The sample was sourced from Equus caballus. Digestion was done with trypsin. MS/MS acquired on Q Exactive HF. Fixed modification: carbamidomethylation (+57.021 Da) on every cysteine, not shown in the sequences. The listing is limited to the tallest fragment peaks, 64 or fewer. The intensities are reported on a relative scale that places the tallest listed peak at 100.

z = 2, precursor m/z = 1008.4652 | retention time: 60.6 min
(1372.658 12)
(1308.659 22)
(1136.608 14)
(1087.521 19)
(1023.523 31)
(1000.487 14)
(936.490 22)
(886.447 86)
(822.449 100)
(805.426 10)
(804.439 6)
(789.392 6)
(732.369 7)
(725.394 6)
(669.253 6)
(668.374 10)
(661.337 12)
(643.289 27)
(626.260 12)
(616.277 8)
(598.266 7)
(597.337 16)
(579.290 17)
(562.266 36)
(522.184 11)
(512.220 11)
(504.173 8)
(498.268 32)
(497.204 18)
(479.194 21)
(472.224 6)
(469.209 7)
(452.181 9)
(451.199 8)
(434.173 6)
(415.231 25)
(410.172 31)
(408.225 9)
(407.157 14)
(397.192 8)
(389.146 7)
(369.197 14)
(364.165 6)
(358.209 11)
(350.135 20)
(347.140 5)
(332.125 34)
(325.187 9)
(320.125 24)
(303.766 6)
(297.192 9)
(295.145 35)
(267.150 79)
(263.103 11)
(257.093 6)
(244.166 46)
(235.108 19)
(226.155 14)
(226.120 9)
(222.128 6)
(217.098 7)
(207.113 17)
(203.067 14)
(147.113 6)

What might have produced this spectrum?
FFDSFGDLSNPGAVM(ox)GNPK
Confidence in the match: 0.99

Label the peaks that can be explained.
- 147.11: y1
- 203.07: int(DS)
- 207.11: int(SF-CO)
- 217.10: int(SF-H2O)
- 226.12: int(PGA)
- 226.16: y2-H2O
- 235.11: int(SF)
- 244.17: y2
- 263.10: int(FD)
- 267.15: a2
- 295.15: b2
- 320.13: int(FGD)
- 325.19: int(PGAV)
- 332.13: int(FDS-H2O)
- 350.14: int(FDS)
- 358.21: y3
- 407.16: int(DSFG)
- 410.17: b3
- 415.23: y4
- 469.21: a4
- 472.22: int(PGAVM(ox))
- 479.19: b4-H2O
- 497.20: b4
- 498.27: y5-CH4SO
- 562.27: y5
- 597.34: y6-CH4SO
- 626.26: b5-H2O
- 661.34: y6
- 668.37: y7-CH4SO
- 725.39: y8-CH4SO
- 732.37: y7
- 789.39: y8
- 822.45: y9-CH4SO
- 886.45: y9
- 936.49: y10-CH4SO
- 1000.49: y10
- 1023.52: y11-CH4SO
- 1087.52: y11
- 1136.61: y12-CH4SO
- 1308.66: y14-CH4SO
- 1372.66: y14